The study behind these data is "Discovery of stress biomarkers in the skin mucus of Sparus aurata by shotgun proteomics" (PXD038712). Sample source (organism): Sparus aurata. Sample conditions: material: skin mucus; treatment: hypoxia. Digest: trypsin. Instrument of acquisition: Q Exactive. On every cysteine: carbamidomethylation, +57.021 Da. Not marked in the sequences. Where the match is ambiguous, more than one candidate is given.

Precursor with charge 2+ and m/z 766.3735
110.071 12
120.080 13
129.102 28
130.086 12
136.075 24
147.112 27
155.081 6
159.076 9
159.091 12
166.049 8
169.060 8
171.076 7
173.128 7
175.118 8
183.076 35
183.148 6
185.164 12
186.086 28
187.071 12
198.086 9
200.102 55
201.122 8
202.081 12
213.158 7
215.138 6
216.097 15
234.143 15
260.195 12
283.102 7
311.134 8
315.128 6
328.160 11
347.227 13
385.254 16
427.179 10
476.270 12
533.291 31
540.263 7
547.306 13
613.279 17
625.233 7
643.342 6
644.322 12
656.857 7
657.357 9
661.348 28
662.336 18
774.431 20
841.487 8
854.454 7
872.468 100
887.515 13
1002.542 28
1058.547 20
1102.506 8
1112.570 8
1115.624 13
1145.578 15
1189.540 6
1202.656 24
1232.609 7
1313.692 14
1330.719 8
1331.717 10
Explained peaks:
mz,ion
129.102,y1-18
130.086,y1-17
147.112,y1
159.091,Imm-W
169.060,b2-17
186.086,b2
260.195,y2
283.102,b3-17
476.270,y4
547.306,y5
613.279,internal PIDATD
644.322,y6-18
662.336,y6
854.454,y8-18
872.468,y8
1058.547,y9
1145.578,y10
1232.609,y11
Interpretation: ANNSSWPIDATDLK [99%]
Elemental formula: C66H102N18O24 | Share of listed intensity explained: 37% | Backbone bonds with an ion: 10 of 13 | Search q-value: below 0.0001 | Observed mass: 1530.732 Da | Order taken from the database: A1-N2, P7-I8, T11-D12
Another precursor seems to contribute: AQQSLDLIQGELSK (2+), giving b2 200.102, y2 234.143, b3 328.160, y3 347.227, y5 533.291, y6 661.348, y7 774.431, y8 887.515, y9 1002.542, y10 1115.624, y11 1202.656, y12 1330.719